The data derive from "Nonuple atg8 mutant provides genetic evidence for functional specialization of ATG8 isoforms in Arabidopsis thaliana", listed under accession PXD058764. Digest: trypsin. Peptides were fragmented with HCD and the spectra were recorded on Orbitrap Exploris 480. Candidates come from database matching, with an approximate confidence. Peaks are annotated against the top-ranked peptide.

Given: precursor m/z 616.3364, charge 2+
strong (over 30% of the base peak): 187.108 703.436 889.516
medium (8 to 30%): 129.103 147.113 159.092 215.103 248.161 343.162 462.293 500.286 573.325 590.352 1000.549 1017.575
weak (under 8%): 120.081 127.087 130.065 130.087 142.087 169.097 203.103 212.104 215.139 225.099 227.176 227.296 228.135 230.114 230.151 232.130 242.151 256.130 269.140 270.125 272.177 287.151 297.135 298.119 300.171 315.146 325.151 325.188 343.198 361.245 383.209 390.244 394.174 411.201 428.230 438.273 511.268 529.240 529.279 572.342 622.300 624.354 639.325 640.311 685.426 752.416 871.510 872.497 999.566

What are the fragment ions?
147.113 (y1), 248.161 (y2), 361.245 (y3), 462.293 (y4), 590.352 (y5), 703.436 (y6), 889.516 (y7), 1017.575 (y8), 215.103 (b2), 343.162 (b3), 529.240 (b4), 129.103 (y1-18), 130.087 (y1-17), 230.151 (y2-18), 572.342 (y5-18), 573.325 (y5-17), 685.426 (y6-18), 871.510 (y7-18), 872.497 (y7-17), 999.566 (y8-18), 1000.549 (y8-17), 500.286 (y8-18^2), 325.151 (b3-18), 187.108 (a2), 212.104 (int QT-18), 215.139 (int TI), 228.135 (int VQ), 230.114 (int QT), 242.151 (int LQ), 272.177 (int WL-28), 287.151 (int QW-28), 300.171 (int WL), 315.146 (int QW), 325.188 (int LQT-18), 343.198 (int LQT), 428.230 (int QWL), 529.279 (int WLQT), 159.092 (Imm-W)

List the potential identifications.
DVQWLQTITK
Probability correct: 0.99
Not ruled out: none found

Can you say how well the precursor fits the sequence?
We calculate m/z 616.3377, so the error is -2.1 ppm.

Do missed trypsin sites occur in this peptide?
None present.